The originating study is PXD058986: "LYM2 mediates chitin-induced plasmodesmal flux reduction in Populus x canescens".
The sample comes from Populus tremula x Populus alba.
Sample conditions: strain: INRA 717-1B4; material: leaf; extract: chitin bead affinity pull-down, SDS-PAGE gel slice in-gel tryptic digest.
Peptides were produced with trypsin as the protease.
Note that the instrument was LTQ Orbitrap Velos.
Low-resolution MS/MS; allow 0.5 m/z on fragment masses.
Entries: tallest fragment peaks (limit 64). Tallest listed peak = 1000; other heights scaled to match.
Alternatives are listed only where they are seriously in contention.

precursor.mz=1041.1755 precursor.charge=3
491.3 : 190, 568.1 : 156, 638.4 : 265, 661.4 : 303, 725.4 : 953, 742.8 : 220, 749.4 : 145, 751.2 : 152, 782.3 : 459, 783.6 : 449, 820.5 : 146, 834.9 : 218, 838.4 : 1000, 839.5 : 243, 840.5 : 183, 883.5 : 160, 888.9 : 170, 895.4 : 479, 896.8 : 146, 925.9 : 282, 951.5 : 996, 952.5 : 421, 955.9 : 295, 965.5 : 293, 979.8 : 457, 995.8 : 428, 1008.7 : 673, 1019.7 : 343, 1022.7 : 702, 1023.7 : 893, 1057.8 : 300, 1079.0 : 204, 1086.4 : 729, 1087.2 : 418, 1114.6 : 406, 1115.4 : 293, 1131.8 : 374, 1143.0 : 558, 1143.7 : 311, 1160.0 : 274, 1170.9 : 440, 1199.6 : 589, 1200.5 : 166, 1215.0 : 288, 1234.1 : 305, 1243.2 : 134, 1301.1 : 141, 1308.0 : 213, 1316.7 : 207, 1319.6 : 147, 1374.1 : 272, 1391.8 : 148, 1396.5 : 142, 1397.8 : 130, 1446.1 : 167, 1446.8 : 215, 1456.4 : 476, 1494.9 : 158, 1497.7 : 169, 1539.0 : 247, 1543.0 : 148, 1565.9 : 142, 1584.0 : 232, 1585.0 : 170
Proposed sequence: VLYDAEISQIHQSVTD(cam)TNVILSM(ox)DNSR
Probability correct: 65%
Competing matches: n/a
Assignments: 491.3 is y4 or b4, 638.4 is y5, 725.4 is y6, 742.8 is b13(2+), 783.6 is b14-18(2+), 820.5 is y7-18, 838.4 is y7, 839.5 is y7+i, 951.5 is y8, 952.5 is y8+i, 979.8 is b17(2+), 995.8 is y17(2+), 1019.7 is b9, 1086.4 is b19(2+), 1114.6 is b10-18, 1115.4 is b10-18+i, 1143.0 is b20(2+), 1160.0 is y20(2+), 1199.6 is b21(2+), 1374.1 is b24(2+) or y24(2+), 1397.8 is b12, 1565.9 is b14-18, 1584.0 is b14, 1585.0 is b14+i